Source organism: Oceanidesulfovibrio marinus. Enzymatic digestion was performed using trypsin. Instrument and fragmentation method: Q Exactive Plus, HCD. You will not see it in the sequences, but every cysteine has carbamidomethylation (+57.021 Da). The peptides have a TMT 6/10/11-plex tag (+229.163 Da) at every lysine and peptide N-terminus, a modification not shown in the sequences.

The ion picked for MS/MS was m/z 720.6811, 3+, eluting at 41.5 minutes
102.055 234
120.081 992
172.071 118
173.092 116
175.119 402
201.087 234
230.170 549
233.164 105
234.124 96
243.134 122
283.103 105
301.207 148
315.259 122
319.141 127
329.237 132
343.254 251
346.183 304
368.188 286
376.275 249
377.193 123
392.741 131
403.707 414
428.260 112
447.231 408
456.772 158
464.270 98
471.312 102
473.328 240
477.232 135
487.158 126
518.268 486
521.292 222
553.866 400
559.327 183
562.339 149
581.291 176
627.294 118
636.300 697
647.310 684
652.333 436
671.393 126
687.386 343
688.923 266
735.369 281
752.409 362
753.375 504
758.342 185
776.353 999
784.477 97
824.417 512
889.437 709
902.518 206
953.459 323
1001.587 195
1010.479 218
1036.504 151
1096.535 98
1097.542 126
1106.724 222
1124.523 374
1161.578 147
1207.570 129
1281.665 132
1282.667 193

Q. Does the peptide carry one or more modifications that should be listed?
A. No modification to report.

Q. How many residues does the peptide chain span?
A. 18 residues.

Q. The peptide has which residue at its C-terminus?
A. It is arginine (R).

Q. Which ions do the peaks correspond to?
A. y1 at 175.12, y3 at 346.18, y4 at 447.23, y5 at 518.27, y6 at 647.31, y7 at 776.35, y8 at 889.44, y9 at 1036.50, y11 at 1207.57, b1 at 301.21, b2 at 464.27, b3 at 521.29, b4 at 652.33, b5 at 753.38, b6 at 824.42, b7 at 953.46, b8 at 1010.48, b9 at 1124.52, y7-H2O at 758.34, b5-H2O at 735.37, a9 at 1096.54, internal-GN at 172.07, internal-TA at 173.09, internal-AE at 201.09, internal-LE at 243.13, internal-GNF at 319.14, E immonium at 102.06, F immonium at 120.08, intact tag at 230.17, a9 M+1 at 1097.54

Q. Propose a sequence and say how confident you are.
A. AYGMTAEGNFLEEATGNR 99%

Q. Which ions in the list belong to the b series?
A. b1, b2, b3, b4, b5, b6, b7, b8 and b9.